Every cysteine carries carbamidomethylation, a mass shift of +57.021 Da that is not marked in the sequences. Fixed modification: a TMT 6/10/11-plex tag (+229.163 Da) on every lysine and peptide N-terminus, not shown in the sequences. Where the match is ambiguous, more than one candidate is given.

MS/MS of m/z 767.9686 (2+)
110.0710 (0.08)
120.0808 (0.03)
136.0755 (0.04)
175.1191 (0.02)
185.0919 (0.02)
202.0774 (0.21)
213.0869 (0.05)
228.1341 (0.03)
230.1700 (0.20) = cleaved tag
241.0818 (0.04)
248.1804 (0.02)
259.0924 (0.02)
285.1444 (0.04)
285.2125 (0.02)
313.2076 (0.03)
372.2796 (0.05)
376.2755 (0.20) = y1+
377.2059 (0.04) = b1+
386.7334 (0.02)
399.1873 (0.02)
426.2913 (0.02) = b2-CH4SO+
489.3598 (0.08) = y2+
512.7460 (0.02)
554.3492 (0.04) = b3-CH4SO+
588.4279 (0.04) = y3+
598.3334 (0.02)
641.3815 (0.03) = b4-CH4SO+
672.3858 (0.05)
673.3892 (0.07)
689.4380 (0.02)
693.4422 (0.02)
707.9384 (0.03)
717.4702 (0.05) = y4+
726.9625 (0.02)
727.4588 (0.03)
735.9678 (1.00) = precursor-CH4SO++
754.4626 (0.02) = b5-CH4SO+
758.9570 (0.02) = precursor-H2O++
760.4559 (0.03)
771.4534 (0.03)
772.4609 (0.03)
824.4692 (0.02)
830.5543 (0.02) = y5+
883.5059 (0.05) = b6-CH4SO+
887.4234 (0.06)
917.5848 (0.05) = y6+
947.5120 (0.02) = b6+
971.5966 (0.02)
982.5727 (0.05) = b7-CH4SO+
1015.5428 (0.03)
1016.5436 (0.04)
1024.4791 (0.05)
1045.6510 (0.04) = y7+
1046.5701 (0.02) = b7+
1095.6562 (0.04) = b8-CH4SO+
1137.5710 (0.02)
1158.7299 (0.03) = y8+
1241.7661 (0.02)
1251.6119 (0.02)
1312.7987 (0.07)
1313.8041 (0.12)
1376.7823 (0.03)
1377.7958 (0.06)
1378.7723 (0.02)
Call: M[Oxidation]IQSIEVIK
Confidence: 0.99
Also possible: none found
Modifications: oxidation on M1
Formula: C63[13C]8H125N13[15N]2O19S
Calculated mass: 1533.9206 Da
Precursor error: +1.3 ppm
Bonds covered: 8 of 8
Order not shown by the fragments: none

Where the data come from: The sample was prepared from Chryseobacterium sp. P567. Cells lysed in 8 M urea/1% SDS with sonication, BCA quantified, reduced, alkylated, digested; peptides TMT-labelled, pooled, fractionated by high-pH C18 UPLC; fractions analysed on Orbitrap Exploris 480. Sample conditions: strain: WX1; material: cells; time: 24 h; medium: doxycycline degradation medium. Digestion was done with trypsin. MS/MS on Orbitrap Exploris 480, fragmentation by HCD.